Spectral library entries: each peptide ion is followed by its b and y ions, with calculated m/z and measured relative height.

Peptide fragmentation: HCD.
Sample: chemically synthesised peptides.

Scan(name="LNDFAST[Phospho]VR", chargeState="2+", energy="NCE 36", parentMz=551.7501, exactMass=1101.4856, peaks=[(175.119, 67, "y1"), (228.134, 63, "b2"), (274.187, 100, "y2"), (343.161, 73, "b3"), (542.233, 12, "y4"), (613.271, 42, "y5"), (875.366, 24, "y7"), (989.409, 9, "y8")])

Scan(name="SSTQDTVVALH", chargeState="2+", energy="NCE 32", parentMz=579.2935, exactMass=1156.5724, peaks=[(156.077, 100, "y1"), (175.071, 21, "b2"), (269.161, 36, "y2"), (276.119, 3, "b3"), (340.198, 56, "y3"), (439.266, 51, "y4"), (441.738, 7, "y8 2+"), (492.261, 8, "y9 2+"), (519.205, 5, "b5"), (538.335, 24, "y5"), (620.252, 3, "b6"), (639.382, 37, "y6"), (754.409, 88, "y7"), (882.468, 24, "y8"), (983.516, 11, "y9")])

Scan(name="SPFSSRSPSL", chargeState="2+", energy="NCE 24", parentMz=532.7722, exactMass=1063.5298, peaks=[(132.102, 11, "y1"), (185.092, 42, "b2"), (219.134, 4, "y2"), (316.187, 14, "y3"), (332.160, 27, "b3"), (375.182, 4, "b7 2+"), (403.219, 7, "y4"), (419.193, 22, "b4"), (423.709, 9, "b8 2+"), (440.730, 64, "y8 2+"), (467.225, 36, "b9 2+"), (489.256, 100, "y9 2+"), (506.225, 4, "b5"), (559.320, 13, "y5"), (646.352, 54, "y6"), (662.326, 8, "b6"), (733.384, 89, "y7"), (749.358, 17, "b7"), (880.452, 70, "y8"), (933.442, 12, "b9"), (977.505, 2, "y9")])

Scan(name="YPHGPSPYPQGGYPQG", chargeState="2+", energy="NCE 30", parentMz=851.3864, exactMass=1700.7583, peaks=[(204.098, 9, "y2"), (261.123, 1, "b2"), (301.151, 100, "y3"), (398.182, 1, "b3"), (464.214, 5, "y4"), (562.762, 1, "b10 2+"), (619.783, 5, "b12 2+"), (639.289, 7, "b6"), (701.315, 4, "b13 2+"), (736.341, 3, "b7"), (749.841, 2, "b14 2+"), (803.368, 8, "y8"), (899.405, 15, "b8"), (1124.516, 4, "b10"), (1181.537, 2, "b11"), (1238.559, 9, "b12"), (1401.622, 29, "b13")])

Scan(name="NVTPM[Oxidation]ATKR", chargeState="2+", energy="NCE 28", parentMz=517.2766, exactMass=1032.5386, peaks=[(175.119, 6, "y1"), (214.119, 56, "b2"), (303.214, 1, "y2"), (311.671, 1, "y5 2+"), (315.166, 29, "b3"), (360.197, 36, "y6 2+"), (404.262, 1, "y3"), (410.721, 70, "y7 2+"), (460.255, 7, "y8 2+"), (475.299, 3, "y4"), (622.334, 3, "y5"), (719.387, 100, "y6"), (820.435, 70, "y7")])

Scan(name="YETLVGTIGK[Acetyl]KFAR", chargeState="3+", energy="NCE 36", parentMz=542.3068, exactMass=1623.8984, peaks=[(175.119, 12, "y1"), (246.156, 6, "y2"), (293.113, 40, "b2"), (346.216, 3, "y5 2+"), (374.727, 15, "y6 2+"), (393.224, 19, "y3"), (394.161, 9, "b3"), (431.269, 21, "y7 2+"), (481.793, 15, "y8 2+"), (510.303, 62, "y9 2+"), (521.319, 21, "y4"), (559.838, 50, "y10 2+"), (616.380, 11, "y11 2+"), (666.904, 8, "y12 2+"), (691.425, 10, "y5"), (731.425, 10, "y13 2+"), (748.446, 94, "y6"), (861.531, 32, "y7"), (962.578, 22, "y8"), (1019.600, 100, "y9"), (1118.668, 46, "y10"), (1231.752, 2, "y11")])

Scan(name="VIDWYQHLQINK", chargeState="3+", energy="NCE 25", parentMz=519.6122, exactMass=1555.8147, peaks=[(147.113, 2, "y1"), (213.160, 10, "b2"), (261.156, 4, "y2"), (328.187, 3, "b3"), (374.240, 2, "y3"), (502.298, 2, "y4"), (522.285, 8, "y8 2+"), (615.325, 14, "y9 2+"), (672.838, 100, "y10 2+"), (729.380, 24, "y11 2+"), (752.441, 4, "y6"), (880.500, 2, "y7"), (1043.563, 2, "y8")])

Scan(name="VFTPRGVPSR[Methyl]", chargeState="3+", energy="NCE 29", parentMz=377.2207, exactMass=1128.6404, peaks=[(189.135, 22, "y1"), (247.144, 6, "b2"), (276.167, 4, "y2"), (343.209, 3, "y6 2+"), (373.219, 10, "y3"), (391.735, 24, "y7 2+"), (442.259, 59, "y8 2+"), (515.793, 100, "y9 2+"), (529.309, 12, "y5"), (601.346, 3, "b5"), (658.367, 3, "b6")])

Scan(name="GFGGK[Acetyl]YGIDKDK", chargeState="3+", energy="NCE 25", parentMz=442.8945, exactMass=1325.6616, peaks=[(147.113, 4, "y1"), (205.097, 8, "b2"), (262.140, 2, "y2"), (390.235, 3, "y3"), (504.772, 5, "y8 2+"), (505.262, 4, "y4"), (533.282, 7, "y9 2+"), (561.793, 100, "y10 2+"), (618.346, 2, "y5"), (675.367, 8, "y6"), (838.430, 9, "y7")])

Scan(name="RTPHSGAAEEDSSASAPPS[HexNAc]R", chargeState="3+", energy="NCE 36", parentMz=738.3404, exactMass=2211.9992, peaks=[(175.119, 12, "y1"), (258.156, 16, "b2"), (354.183, 15, "b7 2+"), (389.701, 18, "b8 2+"), (454.223, 42, "b9 2+"), (492.268, 15, "b4"), (518.744, 15, "b10 2+"), (576.257, 59, "b11 2+"), (619.773, 33, "b12 2+"), (659.336, 100, "y4"), (730.373, 18, "y5"), (817.405, 51, "y6"), (975.474, 13, "y8"), (1151.508, 34, "b11"), (1554.678, 12, "b16")])

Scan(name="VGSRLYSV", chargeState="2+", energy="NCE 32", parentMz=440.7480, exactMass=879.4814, peaks=[(118.086, 22, "y1"), (157.097, 5, "b2"), (205.118, 24, "y2"), (382.208, 1, "b7 2+"), (400.230, 13, "b4"), (513.314, 10, "b5"), (637.367, 2, "y5"), (676.378, 26, "b6"), (724.399, 21, "y6"), (763.410, 27, "b7"), (781.420, 100, "y7")])

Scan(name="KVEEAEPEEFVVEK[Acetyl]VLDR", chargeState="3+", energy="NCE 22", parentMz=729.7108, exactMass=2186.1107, peaks=[(175.119, 14, "y1"), (290.146, 78, "y2"), (336.706, 3, "y5 2+"), (357.213, 1, "b3"), (401.227, 13, "y6 2+"), (403.230, 30, "y3"), (450.761, 32, "y7 2+"), (456.719, 2, "b8 2+"), (486.256, 2, "b4"), (500.295, 17, "y8 2+"), (502.298, 39, "y4"), (521.240, 18, "b9 2+"), (557.293, 9, "b5"), (573.830, 9, "y9 2+"), (594.775, 57, "b10 2+"), (644.309, 65, "b11 2+"), (672.404, 33, "y5"), (686.336, 28, "b6"), (693.843, 33, "b12 2+"), (751.398, 12, "y12 2+"), (758.364, 7, "b13 2+"), (801.446, 60, "y6"), (843.417, 51, "b14 2+"), (892.951, 55, "b15 2+"), (900.515, 100, "y7"), (912.431, 8, "b8"), (949.493, 34, "b16 2+"), (999.583, 21, "y8"), (1007.007, 6, "b17 2+"), (1041.474, 44, "b9"), (1146.652, 8, "y9"), (1188.542, 46, "b10"), (1287.610, 33, "b11"), (1386.679, 11, "b12"), (1515.721, 2, "b13")])